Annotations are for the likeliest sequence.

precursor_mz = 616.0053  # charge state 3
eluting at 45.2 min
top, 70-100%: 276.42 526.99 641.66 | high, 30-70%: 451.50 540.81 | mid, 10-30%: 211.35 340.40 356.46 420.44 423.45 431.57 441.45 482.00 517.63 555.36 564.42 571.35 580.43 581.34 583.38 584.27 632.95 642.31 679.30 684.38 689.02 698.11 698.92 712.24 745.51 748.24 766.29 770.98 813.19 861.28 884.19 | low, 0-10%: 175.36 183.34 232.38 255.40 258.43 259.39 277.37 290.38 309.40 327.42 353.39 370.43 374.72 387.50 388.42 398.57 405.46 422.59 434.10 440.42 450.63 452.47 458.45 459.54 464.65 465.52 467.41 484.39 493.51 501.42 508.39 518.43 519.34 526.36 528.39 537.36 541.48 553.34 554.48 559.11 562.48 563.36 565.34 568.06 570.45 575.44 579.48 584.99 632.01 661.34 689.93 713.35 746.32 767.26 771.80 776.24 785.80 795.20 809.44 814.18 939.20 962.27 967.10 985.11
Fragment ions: 440.42 = y(5)++, 451.50 = y(1), 452.47 = y(1) iso1, 482.00 = y(6)++, 540.81 = b(7)++, 564.42 = y(2), 565.34 = y(2) iso1, 568.06 = y(8)++, 583.38 = b(2), 584.27 = b(8)++, 641.66 = b(9)++, 661.34 = y(3)-H2O, 679.30 = y(3), 712.24 = b(3), 713.35 = b(3) iso1, 766.29 = y(4), 767.26 = y(4) iso1, 795.20 = b(4)-H2O, 813.19 = b(4), 814.18 = b(4) iso1, 884.19 = b(5)
Candidates, best first:
1. (itraq8)-DYETAT(-h2o)LSDIK(itraq8) (confidence 0.70)
2. (itraq8)-DYET(-h2o)ATLSDIK(itraq8) (confidence 0.10)
3. (itraq8)-DYETATLS(-h2o)DIK(itraq8) (confidence 0.05)
Localization is not certain.
Precursor neutral mass: 1844.994 Da

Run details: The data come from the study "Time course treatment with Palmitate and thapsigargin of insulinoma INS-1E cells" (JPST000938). Taxonomy: Rattus rattus. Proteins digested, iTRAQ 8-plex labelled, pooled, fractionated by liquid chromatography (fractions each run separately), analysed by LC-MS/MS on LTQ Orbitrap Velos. The sample: material: INS-1E insulinoma cells; strain: INS-1E. Digestion protease: trypsin. Acquired on LTQ Orbitrap Velos with CID. MS2 resolution: low (0.5 m/z tolerance).